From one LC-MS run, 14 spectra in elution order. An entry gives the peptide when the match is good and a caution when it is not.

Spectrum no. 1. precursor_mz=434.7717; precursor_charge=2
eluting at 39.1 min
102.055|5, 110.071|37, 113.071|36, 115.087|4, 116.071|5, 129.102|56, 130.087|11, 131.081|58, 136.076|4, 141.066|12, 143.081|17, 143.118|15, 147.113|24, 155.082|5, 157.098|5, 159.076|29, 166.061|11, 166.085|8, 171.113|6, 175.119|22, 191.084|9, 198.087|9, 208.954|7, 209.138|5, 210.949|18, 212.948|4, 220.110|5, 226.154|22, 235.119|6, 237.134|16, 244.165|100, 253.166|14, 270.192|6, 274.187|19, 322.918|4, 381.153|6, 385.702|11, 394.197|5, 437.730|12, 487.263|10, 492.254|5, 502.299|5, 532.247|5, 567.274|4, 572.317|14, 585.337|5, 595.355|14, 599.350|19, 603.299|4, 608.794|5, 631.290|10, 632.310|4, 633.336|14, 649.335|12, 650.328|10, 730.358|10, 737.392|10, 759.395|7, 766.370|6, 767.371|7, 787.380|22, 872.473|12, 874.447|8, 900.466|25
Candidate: not identified
Measured neutral mass: 867.529 Da

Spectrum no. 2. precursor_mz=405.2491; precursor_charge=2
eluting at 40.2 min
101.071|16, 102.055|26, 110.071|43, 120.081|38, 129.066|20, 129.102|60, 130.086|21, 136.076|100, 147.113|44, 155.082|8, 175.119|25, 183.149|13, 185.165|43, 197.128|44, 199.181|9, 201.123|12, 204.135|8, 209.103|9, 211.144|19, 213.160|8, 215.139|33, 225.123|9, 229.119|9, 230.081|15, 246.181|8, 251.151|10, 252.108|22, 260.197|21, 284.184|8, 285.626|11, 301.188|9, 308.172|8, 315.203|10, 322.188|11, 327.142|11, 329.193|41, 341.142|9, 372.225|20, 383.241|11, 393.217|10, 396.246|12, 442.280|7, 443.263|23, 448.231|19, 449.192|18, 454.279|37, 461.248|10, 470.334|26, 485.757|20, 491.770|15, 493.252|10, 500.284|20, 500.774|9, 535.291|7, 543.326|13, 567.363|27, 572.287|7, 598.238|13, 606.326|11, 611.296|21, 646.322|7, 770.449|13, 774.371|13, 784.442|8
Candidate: no confident match
Measured neutral mass: 808.484 Da
Part of the spectrum fits: NHPVYYAGPAK, charge 3, m/z 406.21; its peaks: y1 147.113, b2 252.108, y3 315.203, y4 372.225, y5 443.263, b4 448.231, y6 606.326, b5 611.296

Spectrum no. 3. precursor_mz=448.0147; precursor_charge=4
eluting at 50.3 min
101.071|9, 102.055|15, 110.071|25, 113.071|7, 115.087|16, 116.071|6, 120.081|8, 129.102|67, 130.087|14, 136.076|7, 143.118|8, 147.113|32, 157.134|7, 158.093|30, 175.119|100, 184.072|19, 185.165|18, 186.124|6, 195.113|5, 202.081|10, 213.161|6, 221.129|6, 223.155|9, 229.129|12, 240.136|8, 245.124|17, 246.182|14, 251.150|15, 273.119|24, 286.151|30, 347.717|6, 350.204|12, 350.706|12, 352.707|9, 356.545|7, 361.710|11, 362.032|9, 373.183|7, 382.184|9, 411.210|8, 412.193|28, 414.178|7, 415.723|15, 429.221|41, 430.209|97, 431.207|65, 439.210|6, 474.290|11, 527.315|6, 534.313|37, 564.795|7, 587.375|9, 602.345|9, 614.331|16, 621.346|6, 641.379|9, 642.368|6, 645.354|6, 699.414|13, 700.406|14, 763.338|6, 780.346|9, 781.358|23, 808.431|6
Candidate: HLLTKEPVTRPEQLK (40%)
Measured neutral mass: 1788.030 Da
Annotated peaks:
| m/z | ion |
|---|---|
| 147.113 | y1 |
| 534.313 | y9^2+ |
| 356.545 | y9^3+ |
| 251.150 | b2 |
| 361.710 | b6^2+ |
| 129.102 | y1-H2O |
| 130.087 | y1-NH3 |
| 352.707 | b6-H2O^2+ |
| 223.155 | a2 |
| 101.071 | immonium Q |
| 102.055 | immonium E |
| 110.071 | immonium H |

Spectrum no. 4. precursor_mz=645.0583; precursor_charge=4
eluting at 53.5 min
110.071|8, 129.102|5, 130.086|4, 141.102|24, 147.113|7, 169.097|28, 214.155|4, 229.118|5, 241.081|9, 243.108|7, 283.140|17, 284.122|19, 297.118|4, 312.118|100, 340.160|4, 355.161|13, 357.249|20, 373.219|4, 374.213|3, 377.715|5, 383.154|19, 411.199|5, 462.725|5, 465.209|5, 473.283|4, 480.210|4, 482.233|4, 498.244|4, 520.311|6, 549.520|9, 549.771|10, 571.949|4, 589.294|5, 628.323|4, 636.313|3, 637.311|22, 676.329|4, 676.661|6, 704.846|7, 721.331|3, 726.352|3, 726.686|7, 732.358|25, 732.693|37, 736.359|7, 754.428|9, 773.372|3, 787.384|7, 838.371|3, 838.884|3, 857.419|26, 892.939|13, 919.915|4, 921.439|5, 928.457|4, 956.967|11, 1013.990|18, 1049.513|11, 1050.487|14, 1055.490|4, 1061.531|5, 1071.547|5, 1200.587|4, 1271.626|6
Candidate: none found
Measured neutral mass: 2576.204 Da

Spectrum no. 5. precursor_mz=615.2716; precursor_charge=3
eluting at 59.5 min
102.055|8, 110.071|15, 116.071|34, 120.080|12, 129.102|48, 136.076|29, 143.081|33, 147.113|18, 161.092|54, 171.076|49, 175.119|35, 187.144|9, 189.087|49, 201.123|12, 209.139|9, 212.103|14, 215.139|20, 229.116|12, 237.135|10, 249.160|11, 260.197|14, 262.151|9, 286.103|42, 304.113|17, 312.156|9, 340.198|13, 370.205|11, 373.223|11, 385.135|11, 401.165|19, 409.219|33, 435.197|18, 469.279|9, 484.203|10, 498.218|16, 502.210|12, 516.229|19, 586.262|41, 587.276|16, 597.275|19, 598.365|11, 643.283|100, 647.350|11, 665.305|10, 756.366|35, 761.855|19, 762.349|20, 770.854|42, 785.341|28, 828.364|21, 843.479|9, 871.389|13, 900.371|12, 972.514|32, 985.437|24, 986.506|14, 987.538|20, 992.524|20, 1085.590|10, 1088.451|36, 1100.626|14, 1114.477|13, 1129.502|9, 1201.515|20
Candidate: unassigned
Measured neutral mass: 1842.793 Da

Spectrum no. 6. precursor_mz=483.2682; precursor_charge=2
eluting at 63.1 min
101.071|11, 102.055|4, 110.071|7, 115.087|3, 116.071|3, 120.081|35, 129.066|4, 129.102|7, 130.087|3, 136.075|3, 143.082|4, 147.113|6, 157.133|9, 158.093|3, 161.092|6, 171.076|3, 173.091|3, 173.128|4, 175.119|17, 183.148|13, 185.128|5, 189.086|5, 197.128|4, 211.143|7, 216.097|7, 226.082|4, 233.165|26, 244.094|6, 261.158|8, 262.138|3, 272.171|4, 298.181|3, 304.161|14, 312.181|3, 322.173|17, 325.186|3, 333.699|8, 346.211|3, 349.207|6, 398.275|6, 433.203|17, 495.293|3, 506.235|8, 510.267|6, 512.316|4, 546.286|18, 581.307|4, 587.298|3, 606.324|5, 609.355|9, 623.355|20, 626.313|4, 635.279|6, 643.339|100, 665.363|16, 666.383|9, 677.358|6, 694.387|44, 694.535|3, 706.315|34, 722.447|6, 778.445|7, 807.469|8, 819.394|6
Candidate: NEIFITTK (50%)
Measured neutral mass: 964.522 Da
Annotated peaks:
| m/z | ion |
|---|---|
| 147.113 | y1 |
| 349.207 | y3 |
| 609.355 | y5 |
| 722.447 | y6 |
| 244.094 | b2 |
| 129.102 | y1-H2O |
| 130.087 | y1-NH3 |
| 226.082 | b2-H2O |
| 216.097 | a2 |
| 102.055 | immonium E |
| 120.081 | immonium F |

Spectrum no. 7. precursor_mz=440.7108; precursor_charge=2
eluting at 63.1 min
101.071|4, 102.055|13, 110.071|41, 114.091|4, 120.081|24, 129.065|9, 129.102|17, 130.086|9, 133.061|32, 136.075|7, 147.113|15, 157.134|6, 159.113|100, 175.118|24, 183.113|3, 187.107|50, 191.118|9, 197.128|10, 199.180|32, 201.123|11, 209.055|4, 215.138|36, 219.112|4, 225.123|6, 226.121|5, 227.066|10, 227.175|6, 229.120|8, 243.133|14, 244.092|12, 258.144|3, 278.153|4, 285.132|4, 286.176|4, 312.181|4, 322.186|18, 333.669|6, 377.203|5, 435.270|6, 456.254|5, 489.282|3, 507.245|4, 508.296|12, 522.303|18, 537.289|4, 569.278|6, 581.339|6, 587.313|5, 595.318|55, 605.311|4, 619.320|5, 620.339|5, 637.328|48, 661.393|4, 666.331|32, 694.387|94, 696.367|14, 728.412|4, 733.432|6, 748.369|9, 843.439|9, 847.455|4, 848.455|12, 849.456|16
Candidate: DQDSIFR (90%)
Explained intensity: 17%; Backbone bonds with an ion: 5 of 6; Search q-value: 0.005; Measured neutral mass: 879.407 Da
Annotated peaks:
| m/z | ion |
|---|---|
| 175.118 | y1 |
| 322.186 | y2 |
| 435.270 | y3 |
| 522.303 | y4 |
| 637.328 | y5 |
| 244.092 | b2 |
| 619.320 | y5-H2O |
| 227.066 | b2-NH3 |
| 101.071 | immonium Q |
| 120.081 | immonium F |

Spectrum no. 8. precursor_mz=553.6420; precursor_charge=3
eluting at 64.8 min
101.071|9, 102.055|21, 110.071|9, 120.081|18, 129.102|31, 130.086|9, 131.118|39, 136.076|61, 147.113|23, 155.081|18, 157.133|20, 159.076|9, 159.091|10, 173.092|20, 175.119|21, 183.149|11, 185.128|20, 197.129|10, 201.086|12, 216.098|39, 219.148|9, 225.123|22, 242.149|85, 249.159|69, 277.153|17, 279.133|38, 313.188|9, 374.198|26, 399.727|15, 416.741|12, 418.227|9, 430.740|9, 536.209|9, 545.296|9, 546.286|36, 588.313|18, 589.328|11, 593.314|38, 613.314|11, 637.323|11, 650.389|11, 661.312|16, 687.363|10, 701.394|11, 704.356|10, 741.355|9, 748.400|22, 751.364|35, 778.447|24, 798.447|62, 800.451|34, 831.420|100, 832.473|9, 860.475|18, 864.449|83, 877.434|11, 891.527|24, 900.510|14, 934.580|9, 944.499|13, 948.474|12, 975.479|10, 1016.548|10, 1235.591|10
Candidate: not identified
Measured neutral mass: 1657.904 Da

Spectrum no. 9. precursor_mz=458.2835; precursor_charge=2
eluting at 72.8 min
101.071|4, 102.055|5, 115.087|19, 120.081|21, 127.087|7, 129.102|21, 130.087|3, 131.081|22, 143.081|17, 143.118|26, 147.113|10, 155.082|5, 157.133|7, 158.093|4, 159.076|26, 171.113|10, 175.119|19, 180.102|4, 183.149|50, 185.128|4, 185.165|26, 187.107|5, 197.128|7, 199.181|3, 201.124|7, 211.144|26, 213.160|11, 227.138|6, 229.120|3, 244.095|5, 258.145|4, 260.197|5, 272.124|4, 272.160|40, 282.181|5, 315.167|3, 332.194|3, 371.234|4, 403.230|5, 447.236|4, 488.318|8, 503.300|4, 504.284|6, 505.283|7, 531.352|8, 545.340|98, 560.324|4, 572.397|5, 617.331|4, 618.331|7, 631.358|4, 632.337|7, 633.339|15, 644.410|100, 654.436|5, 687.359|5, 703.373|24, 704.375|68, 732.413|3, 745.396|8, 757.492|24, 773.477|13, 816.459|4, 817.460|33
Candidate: none found
Measured neutral mass: 914.552 Da

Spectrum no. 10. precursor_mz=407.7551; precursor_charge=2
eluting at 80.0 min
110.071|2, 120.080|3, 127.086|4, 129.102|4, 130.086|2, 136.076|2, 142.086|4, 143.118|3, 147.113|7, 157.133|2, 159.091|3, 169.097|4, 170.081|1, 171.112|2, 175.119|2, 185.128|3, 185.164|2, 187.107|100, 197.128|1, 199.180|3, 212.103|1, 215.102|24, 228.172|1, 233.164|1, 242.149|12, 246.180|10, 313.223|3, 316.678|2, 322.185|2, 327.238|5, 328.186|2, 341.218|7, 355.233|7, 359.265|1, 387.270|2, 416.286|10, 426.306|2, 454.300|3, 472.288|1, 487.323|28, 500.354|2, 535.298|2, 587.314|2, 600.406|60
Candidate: DVIAGLVK (95%)
Explained intensity: 83%; Backbone bonds with an ion: 6 of 7; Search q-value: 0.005; Measured neutral mass: 813.496 Da
Annotated peaks:
| m/z | ion |
|---|---|
| 147.113 | y1 |
| 246.180 | y2 |
| 359.265 | y3 |
| 416.286 | y4 |
| 487.323 | y5 |
| 600.406 | y6 |
| 215.102 | b2 |
| 328.186 | b3 |
| 129.102 | y1-H2O |
| 130.086 | y1-NH3 |
| 228.172 | y2-H2O |
| 187.107 | a2 |
| 143.118 | int GL-CO |
| 157.133 | int IA-CO |
| 171.112 | int GL |
| 185.128 | int IA |
| 242.149 | int IAG |
| 341.218 | int VIAG |
| 355.233 | int IAGL |

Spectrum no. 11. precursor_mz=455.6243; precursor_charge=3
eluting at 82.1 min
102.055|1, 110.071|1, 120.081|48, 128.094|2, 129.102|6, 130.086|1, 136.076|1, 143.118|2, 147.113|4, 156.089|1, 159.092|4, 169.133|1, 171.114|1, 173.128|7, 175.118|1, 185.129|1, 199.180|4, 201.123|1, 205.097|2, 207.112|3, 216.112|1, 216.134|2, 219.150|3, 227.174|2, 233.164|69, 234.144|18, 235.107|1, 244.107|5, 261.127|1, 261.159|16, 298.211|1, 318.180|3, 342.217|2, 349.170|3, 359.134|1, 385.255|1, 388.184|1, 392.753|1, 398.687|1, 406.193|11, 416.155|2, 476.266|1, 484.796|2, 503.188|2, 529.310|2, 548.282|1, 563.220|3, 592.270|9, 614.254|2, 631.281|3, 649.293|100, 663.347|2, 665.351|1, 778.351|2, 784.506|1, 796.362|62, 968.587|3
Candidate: no peptide assigned
Measured neutral mass: 1363.851 Da
Part of the spectrum fits: IFGWGDSK, charge 2, m/z 455.23; its peaks: y1 147.113, y2 234.144, b2 261.159, b3 318.180, y3 349.170, y4 406.193, y5 592.270, y6 649.293, y7 796.362

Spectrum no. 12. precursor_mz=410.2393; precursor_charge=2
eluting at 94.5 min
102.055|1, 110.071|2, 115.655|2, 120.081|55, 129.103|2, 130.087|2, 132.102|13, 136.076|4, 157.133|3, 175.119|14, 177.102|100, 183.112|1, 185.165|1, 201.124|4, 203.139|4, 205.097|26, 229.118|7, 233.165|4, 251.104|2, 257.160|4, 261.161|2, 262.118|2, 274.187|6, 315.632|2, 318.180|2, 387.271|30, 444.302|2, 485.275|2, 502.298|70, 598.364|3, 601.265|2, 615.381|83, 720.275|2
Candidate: GFLDIVR (85%)
Explained intensity: 89%; Backbone bonds with an ion: 5 of 6; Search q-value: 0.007; Measured neutral mass: 818.464 Da
Annotated peaks:
| m/z | ion |
|---|---|
| 175.119 | y1 |
| 274.187 | y2 |
| 387.271 | y3 |
| 502.298 | y4 |
| 615.381 | y5 |
| 205.097 | b2 |
| 318.180 | b3 |
| 257.160 | y2-NH3 |
| 485.275 | y4-NH3 |
| 177.102 | a2 |
| 201.124 | int LD-CO |
| 229.118 | int LD |
| 233.165 | int FL-CO |
| 261.161 | int FL |
| 120.081 | immonium F |

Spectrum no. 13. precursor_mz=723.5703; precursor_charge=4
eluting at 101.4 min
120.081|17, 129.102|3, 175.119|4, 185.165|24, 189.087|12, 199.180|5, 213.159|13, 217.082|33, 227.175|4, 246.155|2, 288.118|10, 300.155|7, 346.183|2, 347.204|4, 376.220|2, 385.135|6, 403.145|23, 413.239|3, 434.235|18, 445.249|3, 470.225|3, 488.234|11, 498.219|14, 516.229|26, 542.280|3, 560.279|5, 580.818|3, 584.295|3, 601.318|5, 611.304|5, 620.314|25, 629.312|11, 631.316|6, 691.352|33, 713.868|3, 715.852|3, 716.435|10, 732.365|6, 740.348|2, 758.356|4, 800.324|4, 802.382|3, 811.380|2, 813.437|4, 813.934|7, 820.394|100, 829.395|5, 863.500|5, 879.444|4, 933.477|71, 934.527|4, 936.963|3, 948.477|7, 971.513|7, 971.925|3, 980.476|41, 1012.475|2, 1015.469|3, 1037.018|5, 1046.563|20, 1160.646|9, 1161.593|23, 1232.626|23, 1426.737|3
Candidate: EMTHIDC[+57.0215]SGEKLDYFDAFTADVGNR (90%)
Explained intensity: 6%; Backbone bonds with an ion: 7 of 24; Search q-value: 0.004; Measured neutral mass: 2890.252 Da
Annotated peaks:
| m/z | ion |
|---|---|
| 175.119 | y1 |
| 346.183 | y3 |
| 445.249 | y4 |
| 560.279 | y5 |
| 631.316 | y6 |
| 732.365 | y7 |
| 802.382 | y14^2+ |
| 120.081 | immonium F |

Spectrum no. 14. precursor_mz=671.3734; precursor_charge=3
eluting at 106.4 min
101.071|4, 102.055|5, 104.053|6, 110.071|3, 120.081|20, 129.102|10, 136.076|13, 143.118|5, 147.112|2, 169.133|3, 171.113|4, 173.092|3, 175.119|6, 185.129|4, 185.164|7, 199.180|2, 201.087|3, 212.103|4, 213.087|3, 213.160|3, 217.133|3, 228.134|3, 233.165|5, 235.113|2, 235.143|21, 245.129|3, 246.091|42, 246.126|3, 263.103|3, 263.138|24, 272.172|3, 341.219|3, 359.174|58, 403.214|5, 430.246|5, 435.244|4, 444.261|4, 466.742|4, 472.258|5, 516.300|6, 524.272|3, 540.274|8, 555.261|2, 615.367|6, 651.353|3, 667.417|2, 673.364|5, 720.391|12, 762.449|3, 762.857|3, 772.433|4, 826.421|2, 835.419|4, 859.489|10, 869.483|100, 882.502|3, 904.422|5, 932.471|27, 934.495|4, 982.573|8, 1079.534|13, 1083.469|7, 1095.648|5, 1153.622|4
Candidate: KTPVLAGVNGTDPFVLMPR (90%)
Explained intensity: 13%; Backbone bonds with an ion: 7 of 18; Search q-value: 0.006; Measured neutral mass: 2011.098 Da
Annotated peaks:
| m/z | ion |
|---|---|
| 175.119 | y1 |
| 272.172 | y2 |
| 403.214 | y3 |
| 516.300 | y4 |
| 615.367 | y5 |
| 859.489 | y7 |
| 430.246 | y7^2+ |
| 667.417 | b7 |
| 1153.622 | b12 |
| 104.053 | immonium M |
| 120.081 | immonium F |
Looks chimeric with: MNLLPVAEALNR, charge 2, m/z 670.87; its peaks: b2 246.091, b3 359.174, b4 472.258, y6 673.364, y7 772.433, y8 869.483, y9 982.573, y10 1095.648

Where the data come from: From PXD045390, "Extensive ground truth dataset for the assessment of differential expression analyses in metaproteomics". The protein sample was treated with trypsin for digestion. Mass spectrometer: Orbitrap Exploris 480. Fragmentation method: HCD.